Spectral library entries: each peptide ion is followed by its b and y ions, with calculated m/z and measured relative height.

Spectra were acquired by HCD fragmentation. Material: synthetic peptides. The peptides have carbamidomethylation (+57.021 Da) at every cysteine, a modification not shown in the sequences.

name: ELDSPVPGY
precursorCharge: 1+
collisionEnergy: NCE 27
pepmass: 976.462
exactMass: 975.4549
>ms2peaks
(182.081 m/z, 56) = y1
(239.103 m/z, 142) = y2
(243.134 m/z, 218) = b2
(336.155 m/z, 10000) = y3
(358.161 m/z, 435) = b3
(435.224 m/z, 126) = y4
(445.193 m/z, 2126) = b4
(532.277 m/z, 1071) = y5
(542.246 m/z, 2949) = b5
(619.309 m/z, 307) = y6
(641.314 m/z, 4558) = b6
(734.336 m/z, 24) = y7
(738.367 m/z, 146) = b7
(795.388 m/z, 202) = b8
END

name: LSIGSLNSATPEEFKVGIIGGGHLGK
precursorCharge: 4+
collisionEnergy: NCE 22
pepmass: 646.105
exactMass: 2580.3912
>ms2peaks
(147.113 m/z, 116) = y1
(201.123 m/z, 2280) = b2
(204.134 m/z, 143) = y2
(313.174 m/z, 407) = y7^2+
(314.207 m/z, 228) = b3
(317.218 m/z, 98) = y3
(369.716 m/z, 654) = y8^2+
(371.229 m/z, 442) = b4
(458.261 m/z, 353) = b5
(504.303 m/z, 105) = y11^2+
(511.299 m/z, 93) = y5
(546.638 m/z, 9404) = y16^3+
(568.320 m/z, 457) = y6
(571.345 m/z, 252) = b6
(580.321 m/z, 2125) = y17^3+
(604.000 m/z, 204) = y18^3+
(625.342 m/z, 2252) = y7
(633.011 m/z, 312) = y19^3+
(671.025 m/z, 887) = y20^3+
(685.388 m/z, 359) = b7
(706.406 m/z, 582) = y14^2+
(708.720 m/z, 751) = y21^3+
(737.730 m/z, 555) = y22^3+
(738.426 m/z, 664) = y8
(756.738 m/z, 2834) = y23^3+
(770.928 m/z, 604) = y15^2+
(772.420 m/z, 645) = b8
(793.429 m/z, 288) = b24^3+
(794.432 m/z, 2344) = y24^3+
(812.436 m/z, 233) = b25^3+
(819.454 m/z, 10000) = y16^2+
(823.443 m/z, 1031) = y25^3+
(837.441 m/z, 154) = b16^2+
(843.457 m/z, 904) = b9
(865.952 m/z, 257) = b17^2+
(869.978 m/z, 2166) = y17^2+
(905.497 m/z, 384) = y18^2+
(922.494 m/z, 389) = b18^2+
(944.505 m/z, 788) = b10
(949.013 m/z, 536) = y19^2+
(1006.034 m/z, 355) = y20^2+
END

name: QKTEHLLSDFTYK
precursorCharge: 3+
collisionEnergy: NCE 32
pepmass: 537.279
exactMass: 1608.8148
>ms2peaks
(147.113 m/z, 4072) = y1
(310.176 m/z, 3828) = y2
(312.659 m/z, 458) = b5^2+
(369.201 m/z, 590) = b6^2+
(411.224 m/z, 1802) = y3
(437.221 m/z, 599) = y7^2+
(493.763 m/z, 295) = y8^2+
(526.772 m/z, 345) = b9^2+
(558.292 m/z, 2964) = y4
(562.293 m/z, 2100) = y9^2+
(624.310 m/z, 1335) = b5
(626.814 m/z, 529) = y10^2+
(650.830 m/z, 328) = b11^2+
(673.319 m/z, 1904) = y5
(677.338 m/z, 2317) = y11^2+
(741.385 m/z, 534) = y12^2+
(760.351 m/z, 10000) = y6
(873.435 m/z, 8408) = y7
(986.519 m/z, 1906) = y8
(1123.578 m/z, 288) = y9
END

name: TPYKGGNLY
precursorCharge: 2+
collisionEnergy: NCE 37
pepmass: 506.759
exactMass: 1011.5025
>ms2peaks
(182.081 m/z, 10000) = y1
(199.108 m/z, 2898) = b2
(295.165 m/z, 1395) = y2
(359.680 m/z, 140) = b7^2+
(362.171 m/z, 1455) = b3
(407.708 m/z, 237) = y7^2+
(456.235 m/z, 1047) = y8^2+
(490.266 m/z, 1196) = b4
(523.251 m/z, 86) = y5
(547.287 m/z, 479) = b5
(604.309 m/z, 1151) = b6
(651.346 m/z, 2128) = y6
(718.352 m/z, 5054) = b7
(814.409 m/z, 2710) = y7
(831.436 m/z, 831) = b8
(911.462 m/z, 723) = y8
END

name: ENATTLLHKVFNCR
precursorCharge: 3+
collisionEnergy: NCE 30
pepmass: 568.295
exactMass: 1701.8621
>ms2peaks
(175.119 m/z, 288) = y1
(244.093 m/z, 1396) = b2
(315.130 m/z, 335) = b3
(412.216 m/z, 1338) = y6^2+
(449.193 m/z, 895) = y3
(480.745 m/z, 4990) = y7^2+
(537.287 m/z, 3474) = y8^2+
(593.829 m/z, 4314) = y9^2+
(596.261 m/z, 3423) = y4
(644.353 m/z, 10000) = y10^2+
(694.877 m/z, 8198) = y11^2+
(730.396 m/z, 6904) = y12^2+
(787.417 m/z, 1287) = y13^2+
(823.424 m/z, 3184) = y6
(960.483 m/z, 1704) = y7
(1073.567 m/z, 471) = y8
END

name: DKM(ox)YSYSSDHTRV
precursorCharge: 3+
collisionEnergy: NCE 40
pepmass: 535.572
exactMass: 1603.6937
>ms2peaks
(118.086 m/z, 770) = y1
(244.129 m/z, 4463) = b2
(256.651 m/z, 3533) = y4^2+
(274.187 m/z, 1854) = y2
(314.164 m/z, 858) = y5^2+
(321.134 m/z, 354) = b5^2+
(357.680 m/z, 1989) = y6^2+
(375.235 m/z, 4670) = y3
(391.165 m/z, 654) = b3
(401.196 m/z, 2390) = y7^2+
(482.728 m/z, 2294) = y8^2+
(512.294 m/z, 10000) = y4
(526.244 m/z, 2629) = y9^2+
(554.228 m/z, 989) = b4
(607.775 m/z, 1499) = y10^2+
(627.321 m/z, 3306) = y5
(641.260 m/z, 952) = b5
(714.353 m/z, 6069) = y6
(801.385 m/z, 8306) = y7
(964.448 m/z, 3162) = y8
(1051.480 m/z, 3779) = y9
(1214.544 m/z, 454) = y10
END